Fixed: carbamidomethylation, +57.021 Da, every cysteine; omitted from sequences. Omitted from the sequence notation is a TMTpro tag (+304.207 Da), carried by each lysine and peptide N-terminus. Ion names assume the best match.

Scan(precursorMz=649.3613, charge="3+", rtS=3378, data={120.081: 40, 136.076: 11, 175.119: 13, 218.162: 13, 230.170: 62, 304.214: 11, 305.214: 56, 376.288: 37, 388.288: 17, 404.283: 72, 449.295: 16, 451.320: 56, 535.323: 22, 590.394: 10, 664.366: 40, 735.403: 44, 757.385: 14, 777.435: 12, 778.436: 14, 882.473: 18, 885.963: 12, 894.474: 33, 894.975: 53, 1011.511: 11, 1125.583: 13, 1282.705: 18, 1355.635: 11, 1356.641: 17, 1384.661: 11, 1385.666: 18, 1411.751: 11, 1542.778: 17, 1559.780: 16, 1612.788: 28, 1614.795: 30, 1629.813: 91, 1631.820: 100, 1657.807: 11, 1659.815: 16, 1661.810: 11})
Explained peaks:
mz,ion
451.320,y1 +K
304.214,y2^2+ +R
1282.705,y8
1411.751,y9 +E
1542.778,y10 +M
404.283,b1 +V
535.323,b2 +M
664.366,b3 +E
735.403,b4 +A
882.473,b5 +F
1011.511,b6 +E
590.394,y2-NH3
376.288,a1
120.081,F immonium
305.214,whole tag
Call: VMEAFEQAERK, probability 0.99
Modifications: only the fixed ones; Calculated mass: 1945.0588 Da; Precursor error: +1.7 ppm; Share of listed intensity explained: 42%; Cleavages seen: 8 of 10; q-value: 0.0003; From protein: 2-oxoisovalerate dehydrogenase subunit alpha, mitochondrial (Bckdha, P11960); Position in protein: 386-396; Taxon: Rattus norvegicus; Stretches of unproven order: Q7-E9

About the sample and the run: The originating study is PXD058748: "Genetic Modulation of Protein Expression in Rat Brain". The sample comes from Rattus norvegicus. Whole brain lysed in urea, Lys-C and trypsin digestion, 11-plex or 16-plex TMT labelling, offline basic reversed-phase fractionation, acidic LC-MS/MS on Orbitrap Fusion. Recorded for this sample: material: whole brain. Cleavage enzyme: trypsin. The measurements used Orbitrap Fusion as the mass spectrometer and HCD for fragmentation.